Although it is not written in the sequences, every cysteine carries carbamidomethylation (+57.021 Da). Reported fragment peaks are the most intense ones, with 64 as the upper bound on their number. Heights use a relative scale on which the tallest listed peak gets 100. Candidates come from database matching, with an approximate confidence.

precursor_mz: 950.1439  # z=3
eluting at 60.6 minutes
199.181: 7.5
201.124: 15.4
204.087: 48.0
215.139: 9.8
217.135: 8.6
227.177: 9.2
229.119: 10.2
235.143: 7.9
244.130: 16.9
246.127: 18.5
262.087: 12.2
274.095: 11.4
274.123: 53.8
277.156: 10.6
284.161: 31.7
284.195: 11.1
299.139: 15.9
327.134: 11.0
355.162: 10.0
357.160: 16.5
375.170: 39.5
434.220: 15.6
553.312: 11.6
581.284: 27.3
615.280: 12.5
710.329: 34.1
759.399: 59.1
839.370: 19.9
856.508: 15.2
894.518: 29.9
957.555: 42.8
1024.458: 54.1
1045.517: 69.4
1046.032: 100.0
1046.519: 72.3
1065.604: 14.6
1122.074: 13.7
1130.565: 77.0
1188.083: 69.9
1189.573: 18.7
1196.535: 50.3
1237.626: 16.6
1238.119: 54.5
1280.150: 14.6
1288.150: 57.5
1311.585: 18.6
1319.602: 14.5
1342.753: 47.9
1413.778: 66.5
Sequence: ICTVDGIPARLDILDTAGQEEFGAMR 90%
Formula: C121H198N34O41S2 | Precursor error: +7.1 ppm | Matched intensity: 49% | Bonds covered: 12 of 25 | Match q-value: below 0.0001 | Measured neutral mass: 2847.410 Da | Order not fixed by the main ion series: I1-C2, G6-I7, P8-L14, T16-A17, G18-Q19, G23-R26
Fragment matches:
* 199.181 = internal IL-CO
* 201.124 = internal TV
* 227.177 = internal IL
* 229.119 = internal LD
* 246.127 = a2
* 262.087 = internal CT
* 274.123 = b2
* 357.160 = b3-H2O
* 375.170 = b3
* 434.220 = y4
* 553.312 = internal PARLD
* 581.284 = y5
* 710.329 = y6
* 839.370 = y7
* 1024.458 = y9
* 1045.517 = y19²⁺
* 1122.074 = y21-NH3²⁺
* 1130.565 = y21²⁺
* 1188.083 = y22²⁺
* 1196.535 = y11
* 1237.626 = y23²⁺
* 1288.150 = y24²⁺
* 1311.585 = y12

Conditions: The biological material was derived from Mus musculus. Experimental condition: strain: GAN-KP gastric cancer cells; material: extracellular vesicles from conditioned medium. Digest: trypsin. Source instrument: Q Exactive.